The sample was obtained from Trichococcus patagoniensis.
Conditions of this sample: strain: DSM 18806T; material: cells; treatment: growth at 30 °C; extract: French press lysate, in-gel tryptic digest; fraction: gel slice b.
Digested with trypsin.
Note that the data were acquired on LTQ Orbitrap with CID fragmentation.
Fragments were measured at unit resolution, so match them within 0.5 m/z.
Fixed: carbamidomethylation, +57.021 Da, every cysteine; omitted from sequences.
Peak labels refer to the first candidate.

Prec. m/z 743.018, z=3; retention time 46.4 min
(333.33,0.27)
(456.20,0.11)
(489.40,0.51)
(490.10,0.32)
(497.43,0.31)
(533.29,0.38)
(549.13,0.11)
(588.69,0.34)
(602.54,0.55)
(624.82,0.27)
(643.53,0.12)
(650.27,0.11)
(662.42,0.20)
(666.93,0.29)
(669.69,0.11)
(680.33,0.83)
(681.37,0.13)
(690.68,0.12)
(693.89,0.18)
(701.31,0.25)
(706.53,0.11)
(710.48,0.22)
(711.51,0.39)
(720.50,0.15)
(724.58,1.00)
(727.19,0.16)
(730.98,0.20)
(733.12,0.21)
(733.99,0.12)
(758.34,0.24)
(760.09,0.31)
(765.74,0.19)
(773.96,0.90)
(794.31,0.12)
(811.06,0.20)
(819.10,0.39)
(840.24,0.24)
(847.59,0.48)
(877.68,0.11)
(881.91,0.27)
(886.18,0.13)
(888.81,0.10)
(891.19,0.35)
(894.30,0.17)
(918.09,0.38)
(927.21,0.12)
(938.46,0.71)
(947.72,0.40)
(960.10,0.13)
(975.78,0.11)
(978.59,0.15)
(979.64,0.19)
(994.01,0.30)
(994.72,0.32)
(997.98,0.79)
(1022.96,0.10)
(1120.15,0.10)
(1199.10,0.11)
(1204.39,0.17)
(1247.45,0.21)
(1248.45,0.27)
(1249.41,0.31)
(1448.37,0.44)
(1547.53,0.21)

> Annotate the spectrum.
y3 333.33 | y5 533.29 | y6 680.33 | y8 894.30 | y12++ 690.68 | b4 456.20 | b10 1204.39 | b10++ 602.54 | b12++ 724.58 | b13 1547.53 | b15++ 891.19 | b16++ 947.72 | y6-H2O 662.42 | b7 or b14++ 847.59 | y6 iso1 681.37

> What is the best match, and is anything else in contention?
- (pyro)-QTDKPFM(ox)M(ox)PIEDVFSITGR (0.99)

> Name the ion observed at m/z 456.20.
For m/z 456.20, the assignment is b4: the first 4 residues (QTDK), charge 1+.